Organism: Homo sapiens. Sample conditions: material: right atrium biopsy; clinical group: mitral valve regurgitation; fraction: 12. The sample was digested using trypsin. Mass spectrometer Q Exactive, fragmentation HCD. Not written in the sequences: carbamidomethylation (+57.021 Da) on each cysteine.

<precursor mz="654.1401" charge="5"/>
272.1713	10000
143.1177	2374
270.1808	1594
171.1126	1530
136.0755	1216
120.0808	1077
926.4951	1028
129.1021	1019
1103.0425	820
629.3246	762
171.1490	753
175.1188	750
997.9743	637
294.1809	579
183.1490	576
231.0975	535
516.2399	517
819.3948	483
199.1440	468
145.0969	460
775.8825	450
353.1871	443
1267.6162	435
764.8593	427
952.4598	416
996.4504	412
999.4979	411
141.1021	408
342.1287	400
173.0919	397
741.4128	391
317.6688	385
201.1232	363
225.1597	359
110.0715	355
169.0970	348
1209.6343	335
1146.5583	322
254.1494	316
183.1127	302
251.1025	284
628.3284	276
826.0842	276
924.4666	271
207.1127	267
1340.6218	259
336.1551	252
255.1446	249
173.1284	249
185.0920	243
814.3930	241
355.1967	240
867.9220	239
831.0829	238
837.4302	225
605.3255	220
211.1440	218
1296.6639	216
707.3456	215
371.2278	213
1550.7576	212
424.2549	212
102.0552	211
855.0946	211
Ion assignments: -
Likeliest peptide: not identified
Observed mass: 3265.664 Da